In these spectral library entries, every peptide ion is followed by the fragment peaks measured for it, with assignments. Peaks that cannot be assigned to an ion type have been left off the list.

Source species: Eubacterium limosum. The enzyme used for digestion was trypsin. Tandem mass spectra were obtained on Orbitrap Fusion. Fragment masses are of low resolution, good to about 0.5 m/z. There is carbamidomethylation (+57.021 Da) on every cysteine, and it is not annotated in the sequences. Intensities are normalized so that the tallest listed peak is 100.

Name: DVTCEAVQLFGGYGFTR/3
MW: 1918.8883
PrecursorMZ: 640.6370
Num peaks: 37
276.14 15 y2
316.26 5 b3
379.33 5 y7^2
423.42 20 y3
424.31 7 y3 iso1
452.62 24 y8^2 or b8^2
480.37 60 y4
481.33 12 y4 iso1
499.77 5 b9-H2O^2
508.91 48 b9^2
573.51 38 y10^2
582.44 100 b10^2
605.31 5 b5
611.00 62 b11^2
623.05 22 y11^2
634.73 6 p-H2O^3
658.42 6 y12^2
676.22 5 b6
700.40 30 y6
701.39 16 y6 iso1
721.02 65 b13^2
749.53 30 b14^2
757.36 96 y7
758.37 33 y7 iso1
775.33 21 b7
776.27 7 b7 iso1
803.01 6 y14^2
823.15 17 b15^2
853.67 22 y15^2
873.67 9 b16^2
903.39 15 b8
904.41 31 y8
905.55 14 y8 iso1
1016.56 32 b9
1163.56 5 b10
1164.60 4 b10 iso1
1277.58 5 b12
Confidence: very high, 99%

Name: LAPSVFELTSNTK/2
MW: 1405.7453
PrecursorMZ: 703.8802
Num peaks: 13
362.23 2 y3
449.20 6 y4
468.27 2 b5
550.31 5 y5
612.00 100 y11^2
646.31 2 y6-NH3
694.97 11 p-H2O^2
857.46 6 b8
939.39 8 y8
958.62 2 b9
1027.46 3 b10-H2O
1222.57 4 y11
1223.64 3 y11 iso1
Confidence: very high, 99%

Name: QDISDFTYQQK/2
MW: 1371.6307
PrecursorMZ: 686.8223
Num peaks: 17
340.21 4 b3-NH3
357.30 3 b3
385.25 2 y3-H2O
427.26 3 b4-NH3
566.37 9 y4
567.30 4 y4 iso1
667.41 12 y5
668.45 3 y5 iso1
678.18 100 p-H2O^2
814.52 11 y6
815.55 3 y6 iso1
929.51 7 y7
930.50 3 y7 iso1
1016.62 10 y8
1017.61 5 y8 iso1
1129.61 4 y9
1130.57 2 y9 iso1
Confidence: very high, 99%

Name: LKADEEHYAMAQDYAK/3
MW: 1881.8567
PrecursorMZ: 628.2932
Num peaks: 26
242.26 4 b2
381.14 5 y3
412.30 6 b7^2
493.91 9 b8^2
496.20 2 y4
529.40 14 b9^2
557.29 3 b5
594.89 6 b10^2
599.39 4 y10^2
607.30 2 y5-NH3
663.97 5 y11^2
686.32 1 b6
695.28 10 y6
696.26 3 y6 iso1
728.43 7 y12^2
751.92 8 b13^2
785.98 9 y13^2
821.51 100 y14^2
826.35 12 y7
827.35 5 y7 iso1
868.99 4 b15^2
885.53 5 y15^2
897.35 15 y8
898.36 5 y8 iso1
1060.42 5 y9
1061.42 3 y9 iso1
Confidence: very high, 99%